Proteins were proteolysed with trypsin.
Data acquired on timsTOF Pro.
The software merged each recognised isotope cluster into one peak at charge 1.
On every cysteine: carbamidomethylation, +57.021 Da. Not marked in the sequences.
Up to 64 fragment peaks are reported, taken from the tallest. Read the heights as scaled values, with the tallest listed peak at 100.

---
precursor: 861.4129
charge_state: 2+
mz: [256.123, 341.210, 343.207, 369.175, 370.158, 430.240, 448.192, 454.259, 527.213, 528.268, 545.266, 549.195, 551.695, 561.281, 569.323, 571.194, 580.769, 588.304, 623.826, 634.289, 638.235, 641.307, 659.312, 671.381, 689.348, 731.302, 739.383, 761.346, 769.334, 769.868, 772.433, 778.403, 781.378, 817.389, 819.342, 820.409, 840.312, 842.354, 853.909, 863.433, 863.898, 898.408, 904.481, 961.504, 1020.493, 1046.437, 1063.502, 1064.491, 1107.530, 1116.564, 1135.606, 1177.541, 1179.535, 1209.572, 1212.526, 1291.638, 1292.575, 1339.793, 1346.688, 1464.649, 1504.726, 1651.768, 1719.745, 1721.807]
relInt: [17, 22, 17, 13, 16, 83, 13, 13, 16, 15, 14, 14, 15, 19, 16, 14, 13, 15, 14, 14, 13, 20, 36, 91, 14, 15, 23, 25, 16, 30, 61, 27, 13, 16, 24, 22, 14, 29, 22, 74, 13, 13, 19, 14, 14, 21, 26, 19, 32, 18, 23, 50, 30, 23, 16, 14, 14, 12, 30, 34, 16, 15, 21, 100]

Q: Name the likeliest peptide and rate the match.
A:
#1 AISCLNCMTQLSPAR [secure, 99%]

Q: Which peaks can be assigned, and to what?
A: y3 +PAR (343.207), y4 +S (430.240), y6 +QL (671.381), y7 +T (772.433), y9 +CM (1063.502), y10 +N (1177.541), b5 (545.266), b6 +N (659.312), b7 +C (819.342), b11 (1292.575), y10-17^2 (580.769), b6-18 (641.307), parent (1721.807)

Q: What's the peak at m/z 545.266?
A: m/z 545.266, ion b5, the first 5 residues (AISCL), charge 1+.

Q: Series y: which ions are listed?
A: y3, y4, y6, y7, y9 and y10.

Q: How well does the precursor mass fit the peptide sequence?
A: Referenced to the computed m/z of 861.4102, the error is +3.1 ppm.